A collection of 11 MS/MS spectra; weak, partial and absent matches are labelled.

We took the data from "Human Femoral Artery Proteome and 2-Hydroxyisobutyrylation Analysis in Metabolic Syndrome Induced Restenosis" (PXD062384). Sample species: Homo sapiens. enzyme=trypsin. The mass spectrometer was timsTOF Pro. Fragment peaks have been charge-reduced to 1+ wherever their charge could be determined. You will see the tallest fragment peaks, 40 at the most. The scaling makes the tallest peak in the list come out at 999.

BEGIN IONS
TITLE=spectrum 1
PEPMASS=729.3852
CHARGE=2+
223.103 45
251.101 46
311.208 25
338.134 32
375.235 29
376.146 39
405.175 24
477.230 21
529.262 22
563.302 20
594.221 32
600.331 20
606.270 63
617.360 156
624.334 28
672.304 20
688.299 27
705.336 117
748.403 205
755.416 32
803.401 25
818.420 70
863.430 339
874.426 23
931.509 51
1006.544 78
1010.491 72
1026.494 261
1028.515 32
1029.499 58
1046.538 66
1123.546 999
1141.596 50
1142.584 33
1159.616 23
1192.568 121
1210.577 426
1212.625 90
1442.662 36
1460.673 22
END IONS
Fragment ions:
755.416  b8
1028.515  b11
1141.596  b12
1212.625  b13
1010.491  b11-H2O
Leading candidate: IGPAPAFTGDTIALN - favoured, 70%

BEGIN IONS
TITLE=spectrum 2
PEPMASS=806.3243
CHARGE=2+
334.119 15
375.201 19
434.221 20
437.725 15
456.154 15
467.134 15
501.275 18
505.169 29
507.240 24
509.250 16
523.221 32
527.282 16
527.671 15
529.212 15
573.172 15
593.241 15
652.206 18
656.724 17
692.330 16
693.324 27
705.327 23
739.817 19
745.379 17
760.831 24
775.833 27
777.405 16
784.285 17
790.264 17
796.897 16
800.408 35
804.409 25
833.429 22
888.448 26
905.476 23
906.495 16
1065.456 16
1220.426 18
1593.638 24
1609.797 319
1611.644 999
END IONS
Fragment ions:
507.240  y5
1220.426  b10
1611.644  parent
Leading candidate: C[Carbamidomethyl]IC[Carbamidomethyl]NSGYEVDSTGK, carrying a sodium ion in place of a proton (+21.982 Da) at an undetermined site - uncertain, 40%

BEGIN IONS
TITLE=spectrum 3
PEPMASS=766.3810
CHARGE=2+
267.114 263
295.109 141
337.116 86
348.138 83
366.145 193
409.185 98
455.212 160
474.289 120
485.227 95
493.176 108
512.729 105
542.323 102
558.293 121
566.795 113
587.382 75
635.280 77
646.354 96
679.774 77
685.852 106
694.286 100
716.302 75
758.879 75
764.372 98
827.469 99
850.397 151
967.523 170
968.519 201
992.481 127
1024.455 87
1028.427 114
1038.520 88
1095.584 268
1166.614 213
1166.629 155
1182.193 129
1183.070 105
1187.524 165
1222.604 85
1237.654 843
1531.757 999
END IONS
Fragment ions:
474.289  y4
587.382  y5
967.523  y8
1095.584  y9
1166.614  y10
1237.654  y11
295.109  b2
366.145  b3
694.286  b6
1187.524  b10
348.138  b3-H2O
635.280  b11-NH3^2+
267.114  a2
1531.757  parent
968.519  y8 13C
Leading candidate: YMAAQENHLEVVK - secure, 99%
Share of listed intensity explained: 60%; Backbone bonds with an ion: 8 of 12; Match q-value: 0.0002; Cleavage: one end was not made by the enzyme

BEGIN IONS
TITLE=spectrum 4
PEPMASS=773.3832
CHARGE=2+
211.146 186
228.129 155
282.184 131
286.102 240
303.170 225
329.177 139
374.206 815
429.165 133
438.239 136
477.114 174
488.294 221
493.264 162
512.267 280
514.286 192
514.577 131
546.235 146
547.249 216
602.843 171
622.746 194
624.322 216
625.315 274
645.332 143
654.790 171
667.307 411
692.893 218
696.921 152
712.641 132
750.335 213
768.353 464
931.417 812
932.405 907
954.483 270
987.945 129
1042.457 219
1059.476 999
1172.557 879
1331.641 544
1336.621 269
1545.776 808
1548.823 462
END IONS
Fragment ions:
667.307  y5
768.353  y6
931.417  y7
1059.476  y8
1172.557  y9
211.146  b2
374.206  b3
750.335  y6-H2O
1042.457  y8-NH3
Leading candidate: [Delta:H(2)C(2)]-ALYLQYTDETFR - favoured, 75%

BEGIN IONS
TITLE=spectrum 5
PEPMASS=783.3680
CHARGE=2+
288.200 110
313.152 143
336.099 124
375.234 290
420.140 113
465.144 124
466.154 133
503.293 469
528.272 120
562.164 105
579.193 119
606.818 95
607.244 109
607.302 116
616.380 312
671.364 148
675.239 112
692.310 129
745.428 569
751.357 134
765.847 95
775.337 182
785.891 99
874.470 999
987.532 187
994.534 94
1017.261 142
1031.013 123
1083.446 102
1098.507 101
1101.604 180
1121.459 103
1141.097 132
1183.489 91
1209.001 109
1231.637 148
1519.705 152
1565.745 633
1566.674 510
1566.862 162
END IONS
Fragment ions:
288.200  y2
375.234  y3
503.293  y4
616.380  y5
745.428  y6
874.470  y7
987.532  y8
1101.604  y9
336.099  b2
465.144  b3
579.193  b4
606.818  y10-H2O^2+
607.302  y10-NH3^2+
562.164  b4-NH3
675.239  b5-NH3
Leading candidate: C[Cysteinyl]IENLEELQSLR - probable, 85%
Share of listed intensity explained: 49%; Backbone bonds with an ion: 9 of 11; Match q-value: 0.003

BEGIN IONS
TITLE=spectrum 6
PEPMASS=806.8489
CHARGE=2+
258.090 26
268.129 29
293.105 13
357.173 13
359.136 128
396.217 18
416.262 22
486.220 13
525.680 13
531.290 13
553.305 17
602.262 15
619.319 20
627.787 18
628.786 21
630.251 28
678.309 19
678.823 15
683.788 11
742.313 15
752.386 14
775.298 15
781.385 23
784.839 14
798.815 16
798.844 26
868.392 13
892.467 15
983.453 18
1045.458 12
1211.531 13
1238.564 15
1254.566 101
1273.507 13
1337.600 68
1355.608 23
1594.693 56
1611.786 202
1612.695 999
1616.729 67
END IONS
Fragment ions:
416.262  y3
531.290  y4
781.385  y6
983.453  y8
1254.566  y11
627.787  y11^2+
1355.608  y12
678.309  y12^2+
258.090  b2
359.136  b3
630.251  b6
1337.600  y12-H2O
602.262  a6
1612.695  parent
Leading candidate: PC[Carbamidomethyl]TPSSSDYSDLQR - probable, 90%
Share of listed intensity explained: 69%; Backbone bonds with an ion: 6 of 13; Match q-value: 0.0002; Cleavage: one end was not made by the enzyme

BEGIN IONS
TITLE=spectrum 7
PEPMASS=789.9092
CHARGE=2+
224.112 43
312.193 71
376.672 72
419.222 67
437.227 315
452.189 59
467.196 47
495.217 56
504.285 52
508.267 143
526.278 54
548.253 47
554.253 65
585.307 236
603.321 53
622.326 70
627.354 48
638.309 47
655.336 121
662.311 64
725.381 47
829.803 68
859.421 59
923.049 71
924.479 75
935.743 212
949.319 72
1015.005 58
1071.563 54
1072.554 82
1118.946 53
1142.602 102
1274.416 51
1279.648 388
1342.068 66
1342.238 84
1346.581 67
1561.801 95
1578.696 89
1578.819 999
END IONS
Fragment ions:
585.307  y4
924.479  y7
1071.563  y8
1142.602  y9
1279.648  y10
437.227  b3
508.267  b4
655.336  b5
419.222  b3-H2O
1578.819  parent
Leading candidate: WLHAFPELYFQK - probable, 90%
Share of listed intensity explained: 55%; Backbone bonds with an ion: 5 of 11; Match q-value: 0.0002; Cleavage: one end was not made by the enzyme

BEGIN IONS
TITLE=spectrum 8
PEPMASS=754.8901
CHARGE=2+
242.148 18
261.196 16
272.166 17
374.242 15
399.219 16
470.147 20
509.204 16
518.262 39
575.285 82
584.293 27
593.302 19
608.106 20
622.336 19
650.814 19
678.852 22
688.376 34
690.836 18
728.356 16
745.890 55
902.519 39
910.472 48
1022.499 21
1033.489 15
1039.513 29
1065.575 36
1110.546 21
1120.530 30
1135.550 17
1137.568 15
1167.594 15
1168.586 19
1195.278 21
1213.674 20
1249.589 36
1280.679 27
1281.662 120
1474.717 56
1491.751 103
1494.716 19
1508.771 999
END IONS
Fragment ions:
374.242  y3
1039.513  y8
1167.594  y9
584.293  y9^2+
1280.679  y10
1135.550  b9
1249.589  b10
1022.499  y8-NH3
575.285  y9-H2O^2+
745.890  parent-H2O^2+
Leading candidate: EVIQEWNLTNIK plus a sodium ion in place of a proton (+21.982 Da), site not determined - uncertain, 40%

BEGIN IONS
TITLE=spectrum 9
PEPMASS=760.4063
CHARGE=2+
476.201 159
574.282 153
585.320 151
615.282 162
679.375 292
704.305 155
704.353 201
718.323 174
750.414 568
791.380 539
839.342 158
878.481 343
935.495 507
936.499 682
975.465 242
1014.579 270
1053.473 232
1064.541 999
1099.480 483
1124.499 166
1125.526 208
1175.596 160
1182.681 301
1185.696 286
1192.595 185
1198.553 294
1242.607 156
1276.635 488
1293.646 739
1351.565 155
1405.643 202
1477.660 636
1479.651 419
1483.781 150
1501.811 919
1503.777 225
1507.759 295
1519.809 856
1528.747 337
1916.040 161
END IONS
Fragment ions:
679.375  y6
750.414  y7
878.481  y8
935.495  y9
1064.541  y10
1192.595  y11
1293.646  y12
585.320  b5
1276.635  y12-NH3
1242.607  b12-H2O
1519.809  parent
Leading candidate: LLTQEGQASFQGLK - secure, 99%
Share of listed intensity explained: 38%; Backbone bonds with an ion: 7 of 13; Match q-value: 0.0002; Cleavage: one end was not made by the enzyme

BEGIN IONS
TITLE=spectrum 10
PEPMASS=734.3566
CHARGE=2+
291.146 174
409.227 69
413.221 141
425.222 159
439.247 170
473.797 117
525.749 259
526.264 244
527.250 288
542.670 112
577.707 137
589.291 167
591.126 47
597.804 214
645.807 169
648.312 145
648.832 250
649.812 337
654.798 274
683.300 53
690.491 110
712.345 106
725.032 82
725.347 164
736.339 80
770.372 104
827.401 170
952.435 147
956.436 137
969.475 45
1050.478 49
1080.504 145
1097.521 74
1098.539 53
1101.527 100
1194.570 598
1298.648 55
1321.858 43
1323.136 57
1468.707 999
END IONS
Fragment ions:
413.221  y3
770.372  y6
969.475  y8
1097.521  y9
1194.570  y10
648.312  y11^2+
827.401  b8
956.436  b9
952.435  y8-NH3
1080.504  y9-NH3
725.347  parent-H2O^2+
683.300  internal-PQQAQ[Deamidated]E
Leading candidate: TATPQQAQ[Deamidated]EVHEK - probable, 95%
Share of listed intensity explained: 28%; Backbone bonds with an ion: 8 of 12; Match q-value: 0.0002

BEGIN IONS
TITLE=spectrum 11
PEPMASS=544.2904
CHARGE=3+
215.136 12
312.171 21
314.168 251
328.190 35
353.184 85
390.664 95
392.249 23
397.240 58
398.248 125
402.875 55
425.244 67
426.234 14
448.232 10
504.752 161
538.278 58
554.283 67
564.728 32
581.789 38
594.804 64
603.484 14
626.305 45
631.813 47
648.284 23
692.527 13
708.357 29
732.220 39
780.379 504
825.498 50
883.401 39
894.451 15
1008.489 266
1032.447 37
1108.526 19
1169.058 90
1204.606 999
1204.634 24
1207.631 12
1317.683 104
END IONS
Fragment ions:
626.305  y5
780.379  y7
1008.489  y9
504.752  y9^2+
554.283  y10^2+
1204.606  y11
1317.683  y12
314.168  b3
538.278  parent-H2O^3+
328.190  internal-DVI
425.244  internal-DVIP
Leading candidate: VDVIPVN[Deamidated]LPGEHGQR - favoured, 75%